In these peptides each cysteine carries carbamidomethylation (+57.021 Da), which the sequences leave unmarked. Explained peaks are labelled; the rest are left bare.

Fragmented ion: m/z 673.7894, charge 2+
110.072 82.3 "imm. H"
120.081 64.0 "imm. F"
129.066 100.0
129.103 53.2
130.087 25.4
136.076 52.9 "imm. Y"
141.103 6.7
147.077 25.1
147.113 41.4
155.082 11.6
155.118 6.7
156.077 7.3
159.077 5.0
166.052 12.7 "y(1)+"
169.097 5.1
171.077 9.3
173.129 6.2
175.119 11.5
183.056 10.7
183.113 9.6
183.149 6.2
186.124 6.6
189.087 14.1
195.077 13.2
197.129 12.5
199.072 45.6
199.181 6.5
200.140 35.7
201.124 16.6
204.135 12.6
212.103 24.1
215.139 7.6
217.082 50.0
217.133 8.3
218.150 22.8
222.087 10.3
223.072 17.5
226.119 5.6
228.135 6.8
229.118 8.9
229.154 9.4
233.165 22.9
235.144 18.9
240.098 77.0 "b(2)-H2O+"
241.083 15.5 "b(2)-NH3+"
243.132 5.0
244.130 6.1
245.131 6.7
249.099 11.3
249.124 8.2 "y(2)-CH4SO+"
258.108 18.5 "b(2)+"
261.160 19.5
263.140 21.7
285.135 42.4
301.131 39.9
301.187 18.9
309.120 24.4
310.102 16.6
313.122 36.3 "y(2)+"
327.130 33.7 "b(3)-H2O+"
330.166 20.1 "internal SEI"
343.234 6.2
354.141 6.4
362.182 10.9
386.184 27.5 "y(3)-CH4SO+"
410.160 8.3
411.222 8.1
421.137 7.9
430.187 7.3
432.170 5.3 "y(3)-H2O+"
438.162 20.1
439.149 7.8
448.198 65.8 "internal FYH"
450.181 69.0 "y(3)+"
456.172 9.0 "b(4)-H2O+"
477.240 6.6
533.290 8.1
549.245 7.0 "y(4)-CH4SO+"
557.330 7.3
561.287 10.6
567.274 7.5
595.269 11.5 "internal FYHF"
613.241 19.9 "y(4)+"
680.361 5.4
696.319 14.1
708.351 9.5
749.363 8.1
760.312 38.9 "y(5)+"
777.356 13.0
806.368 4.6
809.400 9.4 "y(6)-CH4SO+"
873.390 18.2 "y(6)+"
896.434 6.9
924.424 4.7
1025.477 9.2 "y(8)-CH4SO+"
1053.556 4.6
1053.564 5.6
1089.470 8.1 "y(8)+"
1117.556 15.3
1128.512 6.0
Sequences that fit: {"EQSEIFYHFM[Oxidation]": "almost certain, 99%"}
PTMs: oxidation on M10 | Formula: C62H83N13O19S | Mass error: -0.5 ppm | Intensity explained: 38% | Measured neutral mass: 1345.564 Da | Specificity: one end was not made by the enzyme | Order taken from the database: E1-Q2, S3-E4

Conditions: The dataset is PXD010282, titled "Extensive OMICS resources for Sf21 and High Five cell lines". Species listed for the study: Spodoptera frugiperda and Trichoplusia ni. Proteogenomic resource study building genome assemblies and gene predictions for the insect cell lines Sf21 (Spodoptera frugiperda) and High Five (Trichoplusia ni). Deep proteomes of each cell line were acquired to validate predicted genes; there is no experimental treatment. Digestion of the proteins employed trypsin. The software merged each recognised isotope cluster into one peak at charge 1.